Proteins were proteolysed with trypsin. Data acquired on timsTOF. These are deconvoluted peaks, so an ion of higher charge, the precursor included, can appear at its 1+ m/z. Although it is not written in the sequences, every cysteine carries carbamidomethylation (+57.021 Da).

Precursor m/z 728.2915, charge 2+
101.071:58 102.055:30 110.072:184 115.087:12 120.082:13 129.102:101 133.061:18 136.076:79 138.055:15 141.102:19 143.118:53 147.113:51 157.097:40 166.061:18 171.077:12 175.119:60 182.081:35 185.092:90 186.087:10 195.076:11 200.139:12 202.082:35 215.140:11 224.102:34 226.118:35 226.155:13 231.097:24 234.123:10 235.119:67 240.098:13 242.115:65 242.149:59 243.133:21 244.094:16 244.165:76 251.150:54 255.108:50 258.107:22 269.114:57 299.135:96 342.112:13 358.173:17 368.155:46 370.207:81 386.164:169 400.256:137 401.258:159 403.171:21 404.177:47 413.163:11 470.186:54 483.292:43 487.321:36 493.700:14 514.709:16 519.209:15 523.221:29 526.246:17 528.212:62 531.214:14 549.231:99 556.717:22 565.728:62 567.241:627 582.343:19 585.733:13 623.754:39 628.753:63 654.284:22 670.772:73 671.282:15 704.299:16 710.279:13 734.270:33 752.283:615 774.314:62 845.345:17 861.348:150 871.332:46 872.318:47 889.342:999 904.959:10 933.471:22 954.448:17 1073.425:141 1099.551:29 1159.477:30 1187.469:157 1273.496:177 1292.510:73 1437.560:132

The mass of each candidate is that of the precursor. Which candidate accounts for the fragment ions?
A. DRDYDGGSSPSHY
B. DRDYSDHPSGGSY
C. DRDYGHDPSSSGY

Candidate B.

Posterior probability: 0.99
Peaks accounted for: 182.081 y1 | 269.114 y2 | 470.186 y5 | 567.241 y6 | 704.299 y7 | 670.772 y12^2 | 752.283 b6 | 889.342 b7 | 493.700 b8^2 | 1073.425 b9 | 565.728 b10^2 | 1187.469 b11 | 549.231 y6-H2O | 255.108 b2-NH3 | 734.270 b6-H2O | 871.332 b7-H2O | 872.318 b7-NH3 | 528.212 b9-H2O^2 | 556.717 b10-H2O^2 | 628.753 b12-H2O^2 | 861.348 a7 | 1159.477 a11 | 157.097 internal PS-CO | 185.092 internal PS | 202.082 internal SGG | 224.102 internal PSG-H2O | 235.119 internal HP | 242.115 internal PSG | 299.135 internal PSGG | 386.164 internal PSGGS | 110.072 H immonium | 136.076 Y immonium